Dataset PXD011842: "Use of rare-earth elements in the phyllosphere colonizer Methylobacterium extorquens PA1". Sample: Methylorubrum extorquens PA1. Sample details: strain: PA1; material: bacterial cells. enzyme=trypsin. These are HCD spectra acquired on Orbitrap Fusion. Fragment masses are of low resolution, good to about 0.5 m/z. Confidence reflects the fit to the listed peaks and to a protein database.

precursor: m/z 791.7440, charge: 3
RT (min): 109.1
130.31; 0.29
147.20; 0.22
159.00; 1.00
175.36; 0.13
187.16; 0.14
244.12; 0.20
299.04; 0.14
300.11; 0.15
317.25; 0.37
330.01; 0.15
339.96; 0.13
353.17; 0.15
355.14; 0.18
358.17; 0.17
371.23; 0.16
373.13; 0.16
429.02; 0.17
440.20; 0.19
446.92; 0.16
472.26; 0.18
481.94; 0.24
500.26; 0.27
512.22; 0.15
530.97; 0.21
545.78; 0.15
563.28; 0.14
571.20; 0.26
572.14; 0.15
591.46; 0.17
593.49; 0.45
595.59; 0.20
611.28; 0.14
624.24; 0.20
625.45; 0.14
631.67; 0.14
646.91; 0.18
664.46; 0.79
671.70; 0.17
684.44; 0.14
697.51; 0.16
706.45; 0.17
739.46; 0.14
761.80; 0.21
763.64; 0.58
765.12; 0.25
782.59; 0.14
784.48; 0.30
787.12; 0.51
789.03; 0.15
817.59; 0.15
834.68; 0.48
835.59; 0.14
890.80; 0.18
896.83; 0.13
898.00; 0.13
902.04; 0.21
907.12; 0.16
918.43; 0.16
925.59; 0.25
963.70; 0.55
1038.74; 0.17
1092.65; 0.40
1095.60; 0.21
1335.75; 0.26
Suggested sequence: AAVEEAPAWIGWEEAVAYLGLK [99%]
Modified residues: none; Formula: C112H165N25O32; Error: +2.1 ppm; Matched intensity: 47%; Bond coverage: 15 of 21; Observed mass: 2372.210 Da; Order taken from the database: A1-E4, P7-A8, Y18-L19, G20-L21
Labelled peaks: 147.20 [y1], 159.00 [W immonium], 317.25 [y3], 353.17 [b4-H2O], 371.23 [b4], 472.26 [a5], 500.26 [b5], 571.20 [b6], 593.49 [y5], 664.46 [y6], 739.46 [b8], 763.64 [y7], 834.68 [y8], 835.59 [y8 M+1], 902.04 [y16^2], 925.59 [b9], 963.70 [y9], 1092.65 [y10], 1095.60 [b11], 1335.75 [y12]